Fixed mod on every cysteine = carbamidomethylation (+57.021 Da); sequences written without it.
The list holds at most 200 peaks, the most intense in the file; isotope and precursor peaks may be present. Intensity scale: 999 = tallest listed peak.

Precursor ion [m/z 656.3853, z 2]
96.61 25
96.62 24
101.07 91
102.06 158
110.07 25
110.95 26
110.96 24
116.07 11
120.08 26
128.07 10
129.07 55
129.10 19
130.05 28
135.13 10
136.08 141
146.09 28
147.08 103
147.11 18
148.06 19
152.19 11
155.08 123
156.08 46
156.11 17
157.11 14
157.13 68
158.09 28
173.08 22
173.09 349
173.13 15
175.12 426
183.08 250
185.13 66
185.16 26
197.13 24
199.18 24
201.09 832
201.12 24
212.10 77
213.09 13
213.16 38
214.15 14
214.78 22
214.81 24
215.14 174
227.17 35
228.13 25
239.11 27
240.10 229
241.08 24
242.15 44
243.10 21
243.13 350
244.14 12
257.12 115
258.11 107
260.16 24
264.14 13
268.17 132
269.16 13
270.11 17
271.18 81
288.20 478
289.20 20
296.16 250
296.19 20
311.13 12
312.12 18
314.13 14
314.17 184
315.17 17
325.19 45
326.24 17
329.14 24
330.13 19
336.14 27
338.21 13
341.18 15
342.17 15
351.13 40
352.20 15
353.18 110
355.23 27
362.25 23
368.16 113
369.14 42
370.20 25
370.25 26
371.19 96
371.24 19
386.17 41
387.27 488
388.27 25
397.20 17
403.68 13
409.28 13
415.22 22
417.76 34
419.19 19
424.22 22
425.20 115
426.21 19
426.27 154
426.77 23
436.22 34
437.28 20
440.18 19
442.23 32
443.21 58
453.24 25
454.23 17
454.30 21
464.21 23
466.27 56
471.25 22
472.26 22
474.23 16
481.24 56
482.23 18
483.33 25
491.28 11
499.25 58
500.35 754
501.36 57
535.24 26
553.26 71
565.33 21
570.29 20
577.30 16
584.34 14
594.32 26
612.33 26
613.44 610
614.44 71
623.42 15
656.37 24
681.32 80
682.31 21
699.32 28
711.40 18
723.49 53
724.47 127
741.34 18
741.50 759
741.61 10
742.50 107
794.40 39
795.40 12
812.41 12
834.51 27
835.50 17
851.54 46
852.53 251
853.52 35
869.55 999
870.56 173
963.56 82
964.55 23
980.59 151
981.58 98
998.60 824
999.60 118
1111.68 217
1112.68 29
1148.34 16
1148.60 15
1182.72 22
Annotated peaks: 101.07 (Imm-Q); 102.06 (a1); 157.11 (y1-H2O); 157.13 (internal AL-CO); 158.09 (y1-NH3); 173.09 (a2); 175.12 (y1); 183.08 (b2-H2O); 185.13 (internal AL); 185.16 (internal LV-CO); 199.18 (internal IL-CO); 201.09 (b2); 213.16 (internal LV); 214.15 (internal QI-CO); 215.14 (internal LE-CO); 227.17 (internal IL); 240.10 (internal EQ-H2O); 242.15 (internal QI); 243.13 (internal LE); 244.14 (internal LE isotope); 257.12 (internal QQ); 258.11 (internal EQ); 271.18 (y2-NH3); 288.20 (y2); 289.20 (y2 isotope); 296.16 (b3-H2O); 314.17 (b3); 326.24 (internal ILV); 353.18 (internal LEQ-H2O); 355.23 (internal QIL); 368.16 (internal EQQ-H2O); 371.19 (internal LEQ); 386.17 (internal EQQ); 387.27 (y3); 388.27 (y3 isotope); 415.22 (a4); 425.20 (b4-H2O); 442.23 (internal ALEQ); 443.21 (b4); 454.30 (internal QILV); 483.33 (y4-NH3); 491.28 (y8-NH3(2+)); 499.25 (internal LEQQ); 500.35 (y4); 501.36 (y4 isotope); 553.26 (b5-H2O); 613.44 (y5); 614.44 (y5 isotope); 681.32 (b6-H2O); 682.31 (b6-H2O isotope); 699.32 (b6); 724.47 (y6-NH3); 741.50 (y6); 742.50 (y6 isotope); 794.40 (b7-H2O); 795.40 (b7-H2O isotope); 812.41 (b7); 852.53 (y7-NH3); 869.55 (y7); 870.56 (y7 isotope); 980.59 (y8-H2O); 981.58 (y8-NH3); 998.60 (y8); 999.60 (y8 isotope); 1111.68 (y9); 1182.72 (y10)
Hits:
* EALEQQILVLR [confident]
PTMs: none; Formula: C58H102N16O18; Cleavages seen: 10 of 10; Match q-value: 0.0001; Neutral mass: 1310.756 Da

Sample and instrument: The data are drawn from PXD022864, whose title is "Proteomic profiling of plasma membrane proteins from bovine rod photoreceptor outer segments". Species in the dataset: Bos taurus and Mus musculus. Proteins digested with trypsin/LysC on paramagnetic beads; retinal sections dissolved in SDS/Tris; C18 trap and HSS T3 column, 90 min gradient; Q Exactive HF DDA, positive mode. Experimental condition: material: retina serial section; section number: 3. Digestion: trypsin. Recorded with HCD fragmentation (instrument: Q Exactive HF).